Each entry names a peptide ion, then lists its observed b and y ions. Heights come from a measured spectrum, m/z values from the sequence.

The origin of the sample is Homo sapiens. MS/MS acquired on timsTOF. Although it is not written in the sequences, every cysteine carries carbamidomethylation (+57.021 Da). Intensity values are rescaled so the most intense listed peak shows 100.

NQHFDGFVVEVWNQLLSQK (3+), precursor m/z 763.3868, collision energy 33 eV
362.203 6 y3
423.680 51 b7++
473.214 32 b8++
475.287 50 y4
508.780 43 y8++
522.749 51 b9++
527.236 45 b4
587.270 100 b10++
588.372 48 y5
622.835 72 y10++
636.804 66 b11++
642.263 28 b5
699.284 32 b6
716.430 23 y6
729.844 31 b12++
830.473 34 y7
846.353 25 b7
945.421 33 b8
963.979 57 b16++
1016.552 18 y8
1044.490 35 b9
1115.621 11 y9
1173.532 12 b10
1244.663 32 y10
1272.601 10 b11
1343.732 14 y11

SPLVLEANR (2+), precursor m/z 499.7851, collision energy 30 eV
298.176 46 b3
360.199 50 y3
397.245 61 b4
489.242 77 y4
510.329 5 b5
602.326 100 y5
701.394 57 y6
710.408 36 b7
814.478 76 y7
824.451 20 b8

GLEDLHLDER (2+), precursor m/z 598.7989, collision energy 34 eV
304.162 87 y2
415.182 39 b4
419.188 48 y3
528.266 77 b5
532.273 100 y4
665.325 16 b6
669.331 27 y5
778.409 18 b7
782.416 33 y6
893.436 62 b8
897.442 53 y7
1022.479 43 b9
1026.485 25 y8

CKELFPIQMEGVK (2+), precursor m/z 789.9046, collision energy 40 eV
289.133 12 b2
418.175 47 b3
432.245 30 y4
531.260 73 b4
563.286 49 y5
678.328 100 b5
691.344 51 y6
775.381 42 b6
804.428 13 y7
901.481 35 y8
1048.550 71 y9
1147.564 52 b9
1161.634 22 y10
1290.676 30 y11
1432.696 14 b12

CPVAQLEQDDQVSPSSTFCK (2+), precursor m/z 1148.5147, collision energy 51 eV
357.159 100 b3
428.196 90 b4
454.212 48 y3
555.260 36 y4
556.255 31 b5
642.292 38 y5
669.339 12 b6
729.324 99 y6
798.381 71 b7
826.376 99 y7
913.408 36 y8
926.440 69 b8
1041.467 88 b9
1140.535 56 y10
1284.552 74 b11
1498.648 25 y13

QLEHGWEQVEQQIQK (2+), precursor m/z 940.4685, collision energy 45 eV
388.255 32 y3
508.251 100 b4
565.273 53 b5
644.373 64 y5
751.352 9 b6
773.415 51 y6
1000.542 77 y8
1008.453 31 b8
1107.522 63 b9
1236.564 46 b10
1315.664 45 y10
1364.623 27 b11
1372.686 75 y11

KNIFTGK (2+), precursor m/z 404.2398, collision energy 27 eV
204.134 65 y2
243.145 41 b2
305.182 91 y3
356.229 53 b3
452.250 100 y4
503.298 16 b4
565.334 85 y5
604.345 52 b5
661.367 77 b6
679.377 75 y6

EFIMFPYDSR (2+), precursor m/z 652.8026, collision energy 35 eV
262.151 100 y2
277.118 72 b2
390.202 24 b3
540.241 39 y4
637.294 98 y5
784.362 19 y6
915.403 60 y7
1028.487 40 y8

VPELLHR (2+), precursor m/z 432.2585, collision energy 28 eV
312.178 47 y2
326.171 14 b3
425.262 44 y3
538.346 88 y4
667.389 100 y5
764.441 26 y6

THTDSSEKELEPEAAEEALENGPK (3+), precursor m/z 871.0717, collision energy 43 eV
415.230 9 y4
542.221 19 b5
544.273 45 y5
657.357 61 y6
677.810 56 b12++
677.828 100 y13++
728.394 32 y7
742.349 45 y14++
857.436 58 y8
863.413 50 y16++
1035.497 43 y19++
1354.649 32 y13